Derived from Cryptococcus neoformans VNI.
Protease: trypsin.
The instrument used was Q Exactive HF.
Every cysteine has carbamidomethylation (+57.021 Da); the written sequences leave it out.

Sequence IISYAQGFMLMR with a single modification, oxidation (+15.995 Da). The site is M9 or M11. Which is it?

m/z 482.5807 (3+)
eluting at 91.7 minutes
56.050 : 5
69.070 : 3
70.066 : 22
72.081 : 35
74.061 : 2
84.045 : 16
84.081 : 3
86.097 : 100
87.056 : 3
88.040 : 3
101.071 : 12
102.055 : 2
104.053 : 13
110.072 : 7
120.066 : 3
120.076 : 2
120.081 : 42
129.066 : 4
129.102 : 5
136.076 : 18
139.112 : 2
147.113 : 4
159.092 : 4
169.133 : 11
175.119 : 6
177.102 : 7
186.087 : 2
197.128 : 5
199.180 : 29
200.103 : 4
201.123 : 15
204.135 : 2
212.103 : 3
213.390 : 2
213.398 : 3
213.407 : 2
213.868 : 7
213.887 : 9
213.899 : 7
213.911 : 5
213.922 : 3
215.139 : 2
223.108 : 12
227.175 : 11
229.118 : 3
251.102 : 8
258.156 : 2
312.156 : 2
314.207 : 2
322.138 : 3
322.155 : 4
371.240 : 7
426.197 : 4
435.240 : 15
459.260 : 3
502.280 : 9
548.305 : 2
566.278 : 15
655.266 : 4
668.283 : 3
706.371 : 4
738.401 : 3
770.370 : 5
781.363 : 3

The site turns out to be M11: IISYAQGFMLM(ox)R. For y2 at 322.155 and y3 at 435.240, M11 gives a match and placement on M9 gives none.

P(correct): 99%
Ion assignments: {"imm Q-NH3": 84.045, "imm L/I": 86.097, "imm Q": 101.071, "imm M": 104.053, "imm F": 120.081, "imm Y": 136.076, "y1": 175.119, "QG internal": 186.087, "a2": 199.180, "AQ internal": 200.103, "IS internal": 201.123, "SY-CO internal": 223.108, "b2": 227.175, "SY internal": 251.102, "y2-CH4SO": 258.156, "b3": 314.207, "SYA internal": 322.138, "y2": 322.155, "y3-CH4SO": 371.240, "y3": 435.240, "b4-H2O": 459.260, "y4-CH4SO": 502.280, "b5": 548.305, "y4": 566.278, "y6-CH4SO": 706.371, "y6": 770.370}